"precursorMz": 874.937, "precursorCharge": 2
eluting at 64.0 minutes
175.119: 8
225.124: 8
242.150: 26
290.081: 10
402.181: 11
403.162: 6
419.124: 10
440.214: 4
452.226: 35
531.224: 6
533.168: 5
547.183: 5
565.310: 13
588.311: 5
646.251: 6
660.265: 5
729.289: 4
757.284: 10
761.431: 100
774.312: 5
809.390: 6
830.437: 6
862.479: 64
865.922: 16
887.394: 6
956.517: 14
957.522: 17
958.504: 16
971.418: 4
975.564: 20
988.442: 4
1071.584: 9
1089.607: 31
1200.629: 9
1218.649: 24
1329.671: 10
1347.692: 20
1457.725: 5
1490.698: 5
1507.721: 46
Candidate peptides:
* IQC[Carbamidomethyl]EENLTPVIGGYR (99%)
Modifications: carbamidomethylation on C3
Calculated monoisotopic mass: 1747.8563 Da
Intensity explained: 82%
Cleavages seen: 10 of 14
Neutral mass: 1747.859 Da
Order not fixed by the main ion series: I1-Q2, P9-V10, G12-Y14
Fragment ions:
175.119: 8 [y1]
225.124: 8 [b2-17]
242.150: 26 [b2]
290.081: 10 [int(C[Carbamidomethyl]E)]
402.181: 11 [b3]
403.162: 6 [n/a]
419.124: 10 [int(C[Carbamidomethyl]EE)]
440.214: 4 [n/a]
452.226: 35 [y4]
531.224: 6 [b4]
533.168: 5 [int(C[Carbamidomethyl]EEN)]
547.183: 5 [int(QC[Carbamidomethyl]EE)]
565.310: 13 [y5]
588.311: 5 [n/a]
646.251: 6 [n/a]
660.265: 5 [b5]
729.289: 4 [n/a]
757.284: 10 [b6-17]
761.431: 100 [y7]
774.312: 5 [b6]
809.390: 6 [y14-18^2]
830.437: 6 [n/a]
862.479: 64 [y8]
865.922: 16 [n/a]
887.394: 6 [b7]
956.517: 14 [n/a]
957.522: 17 [n/a]
958.504: 16 [n/a]
971.418: 4 [b8-17]
975.564: 20 [y9]
988.442: 4 [b8]
1071.584: 9 [n/a]
1089.607: 31 [y10]
1200.629: 9 [y11-18]
1218.649: 24 [y11]
1329.671: 10 [y12-18]
1347.692: 20 [y12]
1457.725: 5 [n/a]
1490.698: 5 [y13-17]
1507.721: 46 [y13]

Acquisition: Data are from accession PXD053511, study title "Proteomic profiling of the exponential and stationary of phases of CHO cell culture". This one is from Cricetulus griseus. Conditions of this sample: strain: CHO-K1GS (non-antibody producing); material: cell pellet; medium: CD FortiCHO with 4 mM L-glutamine; treatment: cycloheximide before harvest; dose: 100 µg/ml for 5 min; time: 96 h (exponential phase). Proteolysis was carried out with trypsin. The measurements used Orbitrap Eclipse as the mass spectrometer and HCD for fragmentation.